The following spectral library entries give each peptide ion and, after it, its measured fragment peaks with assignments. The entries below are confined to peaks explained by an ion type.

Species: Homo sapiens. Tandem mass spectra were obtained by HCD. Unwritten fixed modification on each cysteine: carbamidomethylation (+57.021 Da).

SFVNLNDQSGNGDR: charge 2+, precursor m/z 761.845
120.081;16 [F immonium] | 175.119;15 [y1] | 207.112;48 [a2] | 214.118;14 [int(VN)] | 235.106;67 [b2] |
334.174;18 [b3] | 448.215;16 [b4] | 461.209;12 [y4] | 518.229;14 [y5] | 605.258;37 [y6] |
733.324;17 [y7] | 848.342;18 [y8] | 962.395;100 [y9] | 1172.476;13 [y11-NH3] | 1189.499;57 [y11]
Conf.: 99%